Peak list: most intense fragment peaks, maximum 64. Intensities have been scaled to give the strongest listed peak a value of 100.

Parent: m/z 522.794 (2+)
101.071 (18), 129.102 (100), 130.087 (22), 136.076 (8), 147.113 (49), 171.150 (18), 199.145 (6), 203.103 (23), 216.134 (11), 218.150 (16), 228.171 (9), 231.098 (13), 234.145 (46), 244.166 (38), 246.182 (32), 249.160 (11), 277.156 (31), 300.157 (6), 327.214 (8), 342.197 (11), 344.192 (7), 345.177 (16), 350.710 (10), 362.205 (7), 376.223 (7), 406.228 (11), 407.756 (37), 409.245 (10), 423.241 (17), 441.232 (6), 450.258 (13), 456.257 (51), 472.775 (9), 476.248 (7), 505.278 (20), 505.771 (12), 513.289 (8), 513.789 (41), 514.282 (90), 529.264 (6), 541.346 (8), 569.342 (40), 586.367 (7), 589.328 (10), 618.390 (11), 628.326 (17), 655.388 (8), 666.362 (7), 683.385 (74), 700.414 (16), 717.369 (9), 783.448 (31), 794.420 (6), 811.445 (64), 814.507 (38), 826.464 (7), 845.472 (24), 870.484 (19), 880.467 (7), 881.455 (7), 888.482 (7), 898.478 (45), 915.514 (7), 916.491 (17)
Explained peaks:
- 147.11: y1
- 234.15: y2
- 362.21: y3
- 476.25: y4
- 589.33: y5
- 888.48: y8
- 327.21: b3
- 456.26: b4
- 569.34: b5
- 683.39: b6
- 342.20: b6(2+)
- 811.45: b7
- 406.23: b7(2+)
- 898.48: b8
- 129.10: y1-H2O
- 130.09: y1-NH3
- 216.13: y2-H2O
- 344.19: y3-H2O
- 345.18: y3-NH3
- 666.36: b6-NH3
- 794.42: b7-NH3
- 880.47: b8-H2O
- 881.46: b8-NH3
- 441.23: b8-NH3(2+)
- 541.35: a5
- 655.39: a6
- 783.45: a7
- 870.48: a8
- 513.79: p-H2O(2+)
- 514.28: p-NH3(2+)
- 300.16: int GIE
- 101.07: imm. Q
Top hit: RGIELNQSK
Reliability: confident, 99%
Could also be: n/a
Mods: none
Formula: C43H77N15O15
Intensity explained: 62%
Protein match: Tungsten containing formylmethanofuran dehydrogenase, subunit F (fwdF, Q6LXV1)
Location: 106-114
Order not fixed by the main ion series: G2-I3

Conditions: Species listed for the study: Nitratidesulfovibrio vulgaris str. Hildenborough and Methanococcus maripaludis S2. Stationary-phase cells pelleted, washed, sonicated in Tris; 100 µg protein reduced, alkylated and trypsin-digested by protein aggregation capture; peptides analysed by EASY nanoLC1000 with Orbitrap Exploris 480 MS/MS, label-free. Recorded for this sample: treatment: monoculture; material: whole cells; medium: CCMA medium, anaerobic, 37 °C; time: stationary phase. Protein digestion was performed with trypsin. Acquired on Orbitrap Exploris 480 with HCD.